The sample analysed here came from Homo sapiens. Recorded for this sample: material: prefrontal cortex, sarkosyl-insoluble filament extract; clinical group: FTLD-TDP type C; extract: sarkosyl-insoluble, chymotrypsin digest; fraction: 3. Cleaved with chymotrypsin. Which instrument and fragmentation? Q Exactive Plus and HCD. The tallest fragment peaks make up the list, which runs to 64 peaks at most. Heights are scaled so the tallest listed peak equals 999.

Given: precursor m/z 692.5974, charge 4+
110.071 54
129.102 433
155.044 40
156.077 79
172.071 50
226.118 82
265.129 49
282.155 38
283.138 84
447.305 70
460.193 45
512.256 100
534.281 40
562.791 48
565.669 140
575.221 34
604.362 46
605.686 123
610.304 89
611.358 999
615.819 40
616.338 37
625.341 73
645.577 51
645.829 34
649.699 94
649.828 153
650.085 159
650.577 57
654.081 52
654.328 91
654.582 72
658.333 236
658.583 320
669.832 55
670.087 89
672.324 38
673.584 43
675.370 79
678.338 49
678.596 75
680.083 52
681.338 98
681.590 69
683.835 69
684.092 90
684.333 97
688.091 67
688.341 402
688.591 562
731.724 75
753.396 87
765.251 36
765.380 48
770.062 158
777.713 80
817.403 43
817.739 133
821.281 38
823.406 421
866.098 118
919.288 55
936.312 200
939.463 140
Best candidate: GNKC(+57.02)DMDDKRVVPKGKGEQIAREH
Estimated probability: 99%
Chemical formula: C113H191N39O38S2; Precursor mass error: -1.8 ppm; Intensity explained: 59%; Bonds covered: 15 of 23; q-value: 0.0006; Taxon: Homo sapiens
Assigned peaks:
156.077 → y1 +H
512.256 → y4 +ARE
625.341 → y5 +I
753.396 → y6 +Q
939.463 → y8 +GE
534.281 → y9^2 +K
562.791 → y10^2 +G
675.370 → y12^2 +PK
611.358 → y16^3
649.699 → y17^3 +D
731.724 → y19^3 +MD
770.062 → y20^3 +D
823.406 → y21^3 +C(+57.02)
866.098 → y22^3 +K
649.828 → y22^4
678.338 → y23^4 +N
172.071 → b2 +GN
460.193 → b4 +KC(+57.02)
575.221 → b5 +D
821.281 → b7 +MD
936.312 → b8 +D
610.304 → b16^3
672.324 → b18^3 +GE
155.044 → b2-17
282.155 → b3-18
283.138 → b3-17
919.288 → b8-17
688.091 → parent-18^4
688.341 → parent-17^4
110.071 → imm(H)
688.591 → parent-17^4 M+1